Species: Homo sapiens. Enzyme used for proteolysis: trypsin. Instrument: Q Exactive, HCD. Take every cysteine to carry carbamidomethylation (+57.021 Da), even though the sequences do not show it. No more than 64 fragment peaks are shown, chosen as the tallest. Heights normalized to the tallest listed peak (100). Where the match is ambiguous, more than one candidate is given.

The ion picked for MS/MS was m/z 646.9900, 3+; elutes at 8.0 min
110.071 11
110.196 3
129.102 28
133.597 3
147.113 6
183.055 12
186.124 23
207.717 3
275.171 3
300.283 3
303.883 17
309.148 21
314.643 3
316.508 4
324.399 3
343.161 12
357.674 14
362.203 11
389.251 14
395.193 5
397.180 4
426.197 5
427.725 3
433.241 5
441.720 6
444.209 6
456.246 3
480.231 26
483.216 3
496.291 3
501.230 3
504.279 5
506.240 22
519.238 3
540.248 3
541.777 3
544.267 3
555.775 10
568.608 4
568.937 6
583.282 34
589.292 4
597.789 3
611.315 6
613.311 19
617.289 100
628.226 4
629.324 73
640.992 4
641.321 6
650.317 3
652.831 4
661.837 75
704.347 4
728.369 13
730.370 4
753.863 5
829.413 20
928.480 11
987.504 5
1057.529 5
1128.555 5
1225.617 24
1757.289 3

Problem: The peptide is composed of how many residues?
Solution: Residues: 19.

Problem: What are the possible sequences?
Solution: HRADHPPAEVTSHAASGAK [very high, 99%]

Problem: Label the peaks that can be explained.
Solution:
110.071 immonium H
129.102 y1-H2O
147.113 y1
275.171 y3
309.148 b5²⁺
357.674 b6²⁺
362.203 y4
395.193 internal PPAE
397.180 internal TSHA
433.241 y5
441.720 b8²⁺
480.231 b4
504.279 y6
506.240 b9²⁺
555.775 b10²⁺
589.292 a5
597.789 b11-NH3²⁺
613.311 y13²⁺
617.289 b5
652.831 y14-H2O²⁺
661.837 y14²⁺
728.369 y8
730.370 y15²⁺
753.863 b14²⁺
829.413 y9
928.480 y10
1057.529 y11
1128.555 y12
1225.617 y13

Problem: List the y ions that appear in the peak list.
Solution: y1, y3, y4, y5, y6, y8, y9, y10, y11, y12, y13, y14 and y15.